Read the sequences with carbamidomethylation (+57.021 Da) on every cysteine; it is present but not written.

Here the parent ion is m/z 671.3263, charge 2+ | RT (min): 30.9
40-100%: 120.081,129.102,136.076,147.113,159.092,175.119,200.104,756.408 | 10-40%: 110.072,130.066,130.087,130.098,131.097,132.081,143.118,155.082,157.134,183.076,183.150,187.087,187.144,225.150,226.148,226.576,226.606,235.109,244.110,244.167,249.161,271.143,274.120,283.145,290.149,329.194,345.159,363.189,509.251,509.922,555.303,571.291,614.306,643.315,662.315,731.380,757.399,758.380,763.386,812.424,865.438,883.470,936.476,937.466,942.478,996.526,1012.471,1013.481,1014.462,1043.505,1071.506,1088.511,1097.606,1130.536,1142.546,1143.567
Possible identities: {"AQAEADPLGNMPK": "99%"}
Modifications: none; Formula: C56H92N16O20S; Error: -1.0 ppm; Intensity explained: 27%; Cleavages seen: 6 of 12; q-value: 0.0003; Residues the ladder does not order: A1-Q2, A5-D6, P7-M11
Explained peaks: 129.102 is y_1-H2O+; 200.104 is b_2+; 756.408 is y_7+; 147.113 is y_1+; 183.076 is b_2-NH3+; 1142.546 is y_11+; 244.167 is y_2+; 942.478 is y_9+; 271.143 is b_3+; 130.087 is y_1-NH3+; 662.315 is precursor-H2O++; 1071.506 is y_10+

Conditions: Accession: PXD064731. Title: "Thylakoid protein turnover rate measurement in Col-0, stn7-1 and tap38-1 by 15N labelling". Biological source: Arabidopsis thaliana. Proteins were proteolysed with trypsin. Fragment spectra were generated by HCD and measured on Orbitrap Exploris 240.